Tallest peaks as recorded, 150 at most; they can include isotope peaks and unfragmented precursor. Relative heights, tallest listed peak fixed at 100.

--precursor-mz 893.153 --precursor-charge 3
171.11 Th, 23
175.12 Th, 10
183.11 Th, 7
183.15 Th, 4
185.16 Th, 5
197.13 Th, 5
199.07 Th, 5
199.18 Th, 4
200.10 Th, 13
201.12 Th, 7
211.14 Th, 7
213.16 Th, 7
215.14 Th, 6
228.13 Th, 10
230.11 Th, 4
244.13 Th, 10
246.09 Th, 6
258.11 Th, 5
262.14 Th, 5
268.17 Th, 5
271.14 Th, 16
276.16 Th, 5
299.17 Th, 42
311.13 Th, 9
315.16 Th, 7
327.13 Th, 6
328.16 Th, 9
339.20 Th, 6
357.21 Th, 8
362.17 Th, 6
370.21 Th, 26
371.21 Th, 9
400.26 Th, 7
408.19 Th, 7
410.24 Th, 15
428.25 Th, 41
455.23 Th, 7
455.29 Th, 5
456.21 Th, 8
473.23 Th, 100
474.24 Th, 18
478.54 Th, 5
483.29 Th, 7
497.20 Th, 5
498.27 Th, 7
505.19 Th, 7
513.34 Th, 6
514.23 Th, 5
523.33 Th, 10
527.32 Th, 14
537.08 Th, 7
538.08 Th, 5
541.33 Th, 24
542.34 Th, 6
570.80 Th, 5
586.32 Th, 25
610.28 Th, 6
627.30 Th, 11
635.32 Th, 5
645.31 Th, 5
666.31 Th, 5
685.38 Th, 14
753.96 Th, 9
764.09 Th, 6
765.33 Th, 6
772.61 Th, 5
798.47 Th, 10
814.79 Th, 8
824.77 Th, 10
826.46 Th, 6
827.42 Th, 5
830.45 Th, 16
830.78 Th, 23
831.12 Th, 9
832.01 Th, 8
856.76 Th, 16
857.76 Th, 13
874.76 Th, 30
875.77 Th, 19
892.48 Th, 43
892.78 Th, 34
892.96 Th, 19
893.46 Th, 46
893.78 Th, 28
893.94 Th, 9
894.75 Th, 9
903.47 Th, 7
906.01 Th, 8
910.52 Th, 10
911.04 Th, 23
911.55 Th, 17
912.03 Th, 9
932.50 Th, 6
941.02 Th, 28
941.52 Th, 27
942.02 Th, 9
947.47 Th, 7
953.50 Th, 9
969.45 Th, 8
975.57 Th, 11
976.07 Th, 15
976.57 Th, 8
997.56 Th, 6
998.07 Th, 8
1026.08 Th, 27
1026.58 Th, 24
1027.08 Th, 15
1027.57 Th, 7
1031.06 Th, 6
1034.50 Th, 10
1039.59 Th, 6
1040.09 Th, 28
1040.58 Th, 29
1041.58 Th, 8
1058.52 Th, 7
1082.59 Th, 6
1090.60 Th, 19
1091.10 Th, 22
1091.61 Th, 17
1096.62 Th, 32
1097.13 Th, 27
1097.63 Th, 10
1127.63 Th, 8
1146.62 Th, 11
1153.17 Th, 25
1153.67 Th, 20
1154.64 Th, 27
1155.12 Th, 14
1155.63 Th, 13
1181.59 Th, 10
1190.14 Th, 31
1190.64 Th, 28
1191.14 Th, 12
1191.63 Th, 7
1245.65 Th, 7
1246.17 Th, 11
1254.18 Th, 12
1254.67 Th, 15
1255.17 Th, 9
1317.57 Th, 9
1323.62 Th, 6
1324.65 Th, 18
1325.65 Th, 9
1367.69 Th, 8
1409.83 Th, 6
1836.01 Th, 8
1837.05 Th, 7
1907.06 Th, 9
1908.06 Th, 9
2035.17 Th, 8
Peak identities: [(473.23, "y4"), (299.17, "b3"), (1190.14, "y22++"), (941.02, "y17++"), (1190.64, "y22++ M+1"), (1026.08, "y19++"), (1154.64, "y21++"), (370.21, "b4"), (586.32, "y5"), (1026.58, "y19++ M+1"), (171.11, "b2"), (1091.10, "y20++ M+1"), (1090.60, "y20++"), (474.24, "y4 M+1"), (1091.61, "y20++ M+2"), (1254.67, "y23++ M+1"), (1027.08, "y19++ M+2"), (685.38, "y6"), (1191.14, "y22++ M+2"), (1254.18, "y23++"), (627.30, "b6"), (798.47, "y7"), (244.13, "y2-H2O"), (328.16, "internal-QAQ"), (1255.17, "y23++ M+2"), (371.21, "b4 M+1"), (1127.63, "y10"), (998.07, "y18++ M+1"), (456.21, "y4-NH3"), (1245.65, "y23-NH3++"), (455.23, "y4-H2O"), (498.27, "b5"), (1191.63, "y22++ M+3"), (1027.57, "y19++ M+3"), (997.56, "y18++"), (932.50, "y17-NH3++"), (327.13, "internal-PND"), (610.28, "b6-NH3"), (666.31, "b7-H2O"), (262.14, "y2")]
Candidate peptides:
#1 AVQAQEGIAALRENVDTLIVIPNDK 99%
Elemental formula: C116H197N33O39
Theoretical neutral mass: 2676.4446 Da
Share of listed intensity explained: 35%
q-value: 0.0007
Precursor neutral mass: 2676.437 Da
Order not fixed by the main ion series: A1-V2, A9-V15, D16-L18, P22-N23, D24-K25

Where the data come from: Taxonomy: Nicotiana benthamiana. Digested with trypsin. Peptides were fragmented with HCD and the spectra were recorded on Q Exactive.